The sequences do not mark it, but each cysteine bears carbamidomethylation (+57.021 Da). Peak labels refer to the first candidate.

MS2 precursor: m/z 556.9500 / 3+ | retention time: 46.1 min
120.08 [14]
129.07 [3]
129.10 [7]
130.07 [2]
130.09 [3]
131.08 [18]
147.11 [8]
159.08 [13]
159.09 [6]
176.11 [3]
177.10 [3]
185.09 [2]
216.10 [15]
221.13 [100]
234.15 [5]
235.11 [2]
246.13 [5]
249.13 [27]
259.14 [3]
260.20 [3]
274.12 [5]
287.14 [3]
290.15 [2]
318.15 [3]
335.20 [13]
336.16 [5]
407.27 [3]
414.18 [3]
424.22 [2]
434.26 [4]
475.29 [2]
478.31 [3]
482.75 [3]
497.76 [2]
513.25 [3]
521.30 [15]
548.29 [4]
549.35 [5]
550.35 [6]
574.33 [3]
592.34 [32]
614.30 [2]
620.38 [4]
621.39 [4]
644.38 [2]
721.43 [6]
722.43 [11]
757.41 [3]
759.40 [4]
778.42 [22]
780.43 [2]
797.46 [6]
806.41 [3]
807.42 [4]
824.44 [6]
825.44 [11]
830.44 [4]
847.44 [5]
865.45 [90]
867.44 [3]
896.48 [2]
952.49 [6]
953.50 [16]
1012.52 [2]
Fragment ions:
y1+ 147.11
y2+ 234.15
y3+ 335.20
y4+ 434.26
y5+ 521.30
y6+ 592.34
y7+ 778.42
y8+ 865.45
y9+ 1012.52
y1-H2O+ 129.10
y1-NH3+ 130.09
y6-H2O+ 574.33
y8-H2O+ 847.44
y8-H2O++ 424.22
y9-H2O++ 497.76
y10-H2O++ 548.29
int. TFS-H2O 318.15
int. TFS 336.16
imm. F 120.08
Best hit: (+42.01)-EDLRTFSWASVTSK
Probability: 0.99
PTMs: acetylation on the N-terminus | Elemental formula: C74H113N19O25 | Theoretical neutral mass: 1667.8155 Da | Cleavages seen: 9 of 13 | Source protein: Ras GTPase-activating protein-binding protein 1 (G3BP1, Q13283) | Residues: 244-257 | Order not fixed by the main ion series: E1-T5

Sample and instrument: The sample comes from Homo sapiens. Method used for fragmentation: HCD.